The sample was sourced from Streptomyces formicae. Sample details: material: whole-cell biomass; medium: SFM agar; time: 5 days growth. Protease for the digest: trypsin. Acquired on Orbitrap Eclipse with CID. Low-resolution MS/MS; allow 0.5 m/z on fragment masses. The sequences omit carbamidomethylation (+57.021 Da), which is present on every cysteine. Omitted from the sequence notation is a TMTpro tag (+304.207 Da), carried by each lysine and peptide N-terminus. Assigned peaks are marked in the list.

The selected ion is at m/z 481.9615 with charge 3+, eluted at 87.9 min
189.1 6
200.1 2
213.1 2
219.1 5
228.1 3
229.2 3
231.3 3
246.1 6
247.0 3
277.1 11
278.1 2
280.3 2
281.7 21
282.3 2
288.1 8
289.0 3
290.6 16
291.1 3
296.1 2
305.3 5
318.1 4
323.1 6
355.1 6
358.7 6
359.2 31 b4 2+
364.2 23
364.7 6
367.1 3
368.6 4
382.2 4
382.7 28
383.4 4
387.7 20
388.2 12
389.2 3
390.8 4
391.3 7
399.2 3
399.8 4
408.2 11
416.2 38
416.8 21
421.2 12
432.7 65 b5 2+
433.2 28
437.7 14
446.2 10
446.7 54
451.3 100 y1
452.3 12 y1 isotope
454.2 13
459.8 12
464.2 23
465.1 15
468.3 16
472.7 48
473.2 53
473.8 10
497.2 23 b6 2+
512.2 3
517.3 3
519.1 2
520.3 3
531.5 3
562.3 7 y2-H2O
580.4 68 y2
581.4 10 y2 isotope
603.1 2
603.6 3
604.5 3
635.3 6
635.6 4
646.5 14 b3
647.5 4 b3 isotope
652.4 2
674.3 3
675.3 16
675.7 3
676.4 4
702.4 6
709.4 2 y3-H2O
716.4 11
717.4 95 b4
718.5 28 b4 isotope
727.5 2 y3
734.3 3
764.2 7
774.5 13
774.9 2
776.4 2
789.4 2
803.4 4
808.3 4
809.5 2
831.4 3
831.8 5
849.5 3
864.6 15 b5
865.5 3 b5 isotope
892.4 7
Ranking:
#1 LLDAFEK - 0.99
PTMs: only the fixed ones; Precursor error: -0.2 ppm; Source protein: Chaperone protein ClpB (clpB, A0A291QCB4); Protein positions: 137-143; Neutral mass: 1442.863 Da